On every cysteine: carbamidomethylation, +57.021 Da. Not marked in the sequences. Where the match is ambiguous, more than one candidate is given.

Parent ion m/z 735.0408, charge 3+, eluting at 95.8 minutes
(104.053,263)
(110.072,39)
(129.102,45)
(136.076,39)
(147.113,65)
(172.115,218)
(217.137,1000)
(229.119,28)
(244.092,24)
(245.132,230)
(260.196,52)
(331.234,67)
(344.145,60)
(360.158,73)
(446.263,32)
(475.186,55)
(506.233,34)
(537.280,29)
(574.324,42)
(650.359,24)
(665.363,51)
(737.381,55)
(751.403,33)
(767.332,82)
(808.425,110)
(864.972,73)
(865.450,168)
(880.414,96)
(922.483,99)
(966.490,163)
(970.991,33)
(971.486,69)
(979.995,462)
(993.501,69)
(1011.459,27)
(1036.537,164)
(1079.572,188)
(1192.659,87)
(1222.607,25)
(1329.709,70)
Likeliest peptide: MLDDLNTAHILTGAYQDALK, confident, 99%
Modifications: none
Molecular formula: C96H155N25O32S
Backbone bonds with an ion: 17 of 19
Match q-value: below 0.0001
Stretches of unproven order: L5-N6, T7-A8
Peak labels: 217.137 (a2), 979.995 (y18^2), 104.053 (imm(M)), 245.132 (b2), 1079.572 (y10), 865.450 (y8), 1036.537 (y19^2), 966.490 (y9), 808.425 (y7), 922.483 (y17^2), 1192.659 (y11), 864.972 (y16^2), 360.158 (b3), 1329.709 (y12), 971.486 (y18-NH3^2), 331.234 (y3), 147.113 (y1), 344.145 (internal LDD), 475.186 (b4), 737.381 (y6), 260.196 (y2), 665.363 (y12^2), 129.102 (y1-H2O), 574.324 (y5), 110.072 (imm(H)), 136.076 (imm(Y)), 506.233 (b9^2), 970.991 (y18-H2O^2), 751.403 (y14^2), 446.263 (y4), 229.119 (internal LD), 1011.459 (b9), 244.092 (internal QD)

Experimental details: The sample was taken from Arabidopsis thaliana. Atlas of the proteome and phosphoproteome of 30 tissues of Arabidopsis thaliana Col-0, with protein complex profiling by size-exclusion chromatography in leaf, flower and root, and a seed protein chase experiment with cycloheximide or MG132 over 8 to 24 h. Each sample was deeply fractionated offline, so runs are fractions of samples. Recorded for this sample: strain: Columbia-0; genotype: wild type. Enzyme used for proteolysis: trypsin. Fragment spectra were generated by HCD and measured on Q Exactive HF.